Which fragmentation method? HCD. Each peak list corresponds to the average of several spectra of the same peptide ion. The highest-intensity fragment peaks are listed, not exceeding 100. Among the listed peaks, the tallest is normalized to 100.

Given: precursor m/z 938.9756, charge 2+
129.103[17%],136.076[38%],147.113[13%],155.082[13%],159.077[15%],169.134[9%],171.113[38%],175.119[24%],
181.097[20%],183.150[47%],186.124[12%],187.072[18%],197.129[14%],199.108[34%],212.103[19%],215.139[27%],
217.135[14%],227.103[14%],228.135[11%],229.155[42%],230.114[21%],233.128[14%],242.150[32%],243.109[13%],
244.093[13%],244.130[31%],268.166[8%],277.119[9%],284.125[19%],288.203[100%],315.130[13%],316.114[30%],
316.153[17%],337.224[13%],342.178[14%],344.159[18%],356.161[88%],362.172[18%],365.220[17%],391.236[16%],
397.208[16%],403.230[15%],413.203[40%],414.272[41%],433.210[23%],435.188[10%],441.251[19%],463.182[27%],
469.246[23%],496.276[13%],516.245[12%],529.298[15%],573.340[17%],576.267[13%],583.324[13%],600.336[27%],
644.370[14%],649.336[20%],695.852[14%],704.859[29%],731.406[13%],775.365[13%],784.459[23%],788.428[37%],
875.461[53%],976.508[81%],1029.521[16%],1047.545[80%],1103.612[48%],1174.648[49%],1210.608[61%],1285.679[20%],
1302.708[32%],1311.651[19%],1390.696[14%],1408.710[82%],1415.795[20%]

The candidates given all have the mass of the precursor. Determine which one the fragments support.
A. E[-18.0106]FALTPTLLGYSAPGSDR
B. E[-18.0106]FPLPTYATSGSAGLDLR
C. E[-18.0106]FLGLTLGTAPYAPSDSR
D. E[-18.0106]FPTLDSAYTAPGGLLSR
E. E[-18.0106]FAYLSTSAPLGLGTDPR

Choice B (E[-18.0106]FPLPTYATSGSAGLDLR).

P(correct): 0.99
Annotated peaks: 288.203 y2, 356.161 b3, 1408.710 y14, 976.508 y10, 1047.545 y11, 1210.608 y12, 875.461 y9, 171.113 GL internal, 136.076 Imm-Y, 788.428 y8, 199.108 PT internal, 242.150 AGL internal, 704.859 y14++, 175.119 y1, 469.246 b4, 433.210 PTYA internal, 181.097 PT-H2O internal, 649.336 b6-H2O, 1311.651 y13, 441.251 a4, 344.159 PTY-H2O internal, 362.172 PTY internal, 573.340 y5, 159.077 SA internal, 403.230 y3, 1390.696 y14-H2O, 695.852 y14-H2O++, 644.370 y6, 731.406 y7